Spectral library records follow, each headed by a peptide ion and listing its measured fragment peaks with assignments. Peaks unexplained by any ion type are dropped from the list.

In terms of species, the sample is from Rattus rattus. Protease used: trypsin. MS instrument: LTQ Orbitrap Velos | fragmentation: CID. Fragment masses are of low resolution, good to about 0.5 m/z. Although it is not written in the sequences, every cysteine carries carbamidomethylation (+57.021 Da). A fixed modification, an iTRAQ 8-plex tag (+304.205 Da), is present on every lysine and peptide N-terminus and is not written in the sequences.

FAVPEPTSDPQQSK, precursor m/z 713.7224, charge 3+
446.5,79 <y5(2+)>
451.4,30 <y1>
503.9,14 <y6(2+)>
523.4,14 <b2>
538.4,49 <y2>
539.4,8 <y2 isotope>
547.5,9 <y7(2+)>
558.5,6 <b8-18(2+)>
594.4,4 <a3>
616.0,5 <b9-18(2+)>
622.5,100 <b3>
623.5,22 <b3 isotope>
646.5,47 <y9(2+)>
648.5,6 <y3-18>
649.5,17 <y3-17>
650.4,6 <y3-17 isotope>
666.5,24 <y3>
667.5,5 <y3 isotope>
673.6,5 <b10(2+)>
750.7,10 <y11-18(2+)>
759.6,63 <y11(2+)>
777.5,4 <y4-17>
794.5,6 <y4>
801.7,14 <b12(2+)>
844.9,19 <b13(2+) or y13(2+)>
848.6,59 <b5>
849.6,22 <b5 isotope>
891.6,46 <y5>
892.6,16 <y5 isotope>
1006.6,5 <y6>
1046.5,11 <b7>
1047.7,4 <b7 isotope>
1133.7,6 <b8>
1248.7,52 <b9>
1249.6,29 <b9 isotope>
Certainty: high, 99%

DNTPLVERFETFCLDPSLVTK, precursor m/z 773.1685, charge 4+
451.4,23 <y1>
452.5,4 <y1 isotope>
474.9,14 <y6(2+)>
552.4,49 <y2>
553.4,9 <y2 isotope>
633.5,3 <y3-18>
635.4,2 <b3>
651.5,43 <y3>
652.5,7 <y3 isotope>
804.1,10 <b11(2+)>
845.7,2 <b5>
851.6,2 <y5>
877.7,31 <b12(2+)>
948.6,10 <y6>
949.8,3 <y6 isotope>
1014.3,26 <b14(2+)>
1071.9,100 <b15(2+)>
1154.9,28 <b17-18(2+)>
1163.9,10 <b17(2+)>
1220.4,15 <b18(2+)>
Certainty: high, 99%

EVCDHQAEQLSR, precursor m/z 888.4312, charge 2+
434.3,28 <b1>
503.3,10 <y4>
533.3,13 <b2>
632.4,5 <y5>
693.4,7 <b3>
703.4,14 <y6>
704.5,4 <y6 isotope>
808.5,71 <b4>
809.4,13 <b4 isotope>
813.5,3 <y7-18>
831.5,15 <y7>
832.6,4 <y7 isotope>
945.6,9 <b5>
946.5,3 <b5 isotope>
950.5,4 <y8-18>
951.6,5 <y8-17>
968.6,100 <y8>
969.5,40 <y8 isotope>
1073.5,8 <b6>
1083.5,11 <y9>
1084.6,3 <y9 isotope>
1144.6,4 <b7>
1226.5,4 <y10-17>
1243.5,22 <y10>
1244.5,8 <y10 isotope>
1273.6,9 <b8>
1274.6,4 <b8 isotope>
1342.6,27 <y11>
1343.6,17 <y11 isotope>
Certainty: high, 99%